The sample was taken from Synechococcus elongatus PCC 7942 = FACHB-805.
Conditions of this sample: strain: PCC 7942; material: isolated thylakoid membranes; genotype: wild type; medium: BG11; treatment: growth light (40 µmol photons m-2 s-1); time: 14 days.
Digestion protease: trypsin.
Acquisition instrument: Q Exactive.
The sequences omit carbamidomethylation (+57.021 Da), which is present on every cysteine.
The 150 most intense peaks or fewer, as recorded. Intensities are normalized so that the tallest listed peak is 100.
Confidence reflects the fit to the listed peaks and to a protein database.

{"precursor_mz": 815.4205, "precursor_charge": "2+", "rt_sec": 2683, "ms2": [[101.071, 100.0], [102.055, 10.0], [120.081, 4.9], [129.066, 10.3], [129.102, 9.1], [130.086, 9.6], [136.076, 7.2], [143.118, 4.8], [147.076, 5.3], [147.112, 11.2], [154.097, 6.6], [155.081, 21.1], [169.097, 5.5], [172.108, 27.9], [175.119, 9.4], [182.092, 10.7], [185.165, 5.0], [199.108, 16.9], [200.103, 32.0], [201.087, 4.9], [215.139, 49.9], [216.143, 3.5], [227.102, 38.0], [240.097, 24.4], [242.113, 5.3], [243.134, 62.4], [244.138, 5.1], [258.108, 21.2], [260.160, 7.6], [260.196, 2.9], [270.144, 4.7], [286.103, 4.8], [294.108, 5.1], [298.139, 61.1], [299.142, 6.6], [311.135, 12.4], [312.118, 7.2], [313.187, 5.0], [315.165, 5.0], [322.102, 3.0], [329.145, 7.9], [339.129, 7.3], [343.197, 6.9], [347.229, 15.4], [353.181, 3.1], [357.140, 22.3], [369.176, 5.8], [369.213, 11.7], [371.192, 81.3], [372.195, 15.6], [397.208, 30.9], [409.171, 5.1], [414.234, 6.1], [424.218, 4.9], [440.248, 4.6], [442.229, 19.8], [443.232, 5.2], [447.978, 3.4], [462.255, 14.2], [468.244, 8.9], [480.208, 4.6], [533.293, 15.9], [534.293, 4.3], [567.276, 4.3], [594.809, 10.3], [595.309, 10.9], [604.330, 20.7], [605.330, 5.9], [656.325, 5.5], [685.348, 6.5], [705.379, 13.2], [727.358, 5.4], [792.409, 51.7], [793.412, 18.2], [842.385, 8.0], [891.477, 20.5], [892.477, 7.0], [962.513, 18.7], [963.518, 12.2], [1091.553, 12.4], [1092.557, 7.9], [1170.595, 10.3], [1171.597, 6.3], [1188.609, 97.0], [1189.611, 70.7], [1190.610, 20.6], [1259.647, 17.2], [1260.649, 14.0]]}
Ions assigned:
- y1, 147.112
- y2, 260.196
- y3, 347.229
- y4, 462.255
- y5, 533.293
- y6, 604.330
- y7, 705.379
- y8, 792.409
- y9, 891.477
- y10, 962.513
- y11, 1091.553
- y12, 1188.609
- y12²⁺, 594.809
- y13, 1259.647
- b2, 243.134
- b3, 371.192
- b4, 442.229
- y1-H2O, 129.102
- y1-NH3, 130.086
- y12-H2O, 1170.595
- y14-H2O²⁺, 685.348
- b3-H2O, 353.181
- b4-H2O, 424.218
- a2, 215.139
- a3, 343.197
- a4, 414.234
- int(AP), 169.097
- int(QA-CO), 172.108
- int(PE-CO), 199.108
- int(QA), 200.103
- int(EA), 201.087
- int(PE), 227.102
- int(EQ-H2O), 240.097
- int(EQ), 258.108
- int(APE), 298.139
- int(EQA-H2O), 311.135
- int(EQA), 329.145
- int(APEA), 369.176
- int(PEAV), 397.208
- imm(Q), 101.071
- imm(E), 102.055
- a2 isotope, 216.143
- b2 isotope, 244.138
- int(APE) isotope, 299.142
- b3 isotope, 372.195
- b4 isotope, 443.232
- y5 isotope, 534.293
- y12²⁺ isotope, 595.309
- y6 isotope, 605.330
- y8 isotope, 793.412
- y9 isotope, 892.477
- y10 isotope, 963.518
- y11 isotope, 1092.557
- y12-H2O isotope, 1171.597
- y12 isotope, 1189.611
- y12 2nd isotope, 1190.610
- y13 isotope, 1260.649
Potential peptides:
1. LEQAPEAVSTAADSLK (99%)
Molecular formula: C69H116N18O27
Precursor error: +0.4 ppm
Neutral mass: 1628.826 Da
Cleavage: one end was not made by the enzyme
Order taken from the database: L1-E2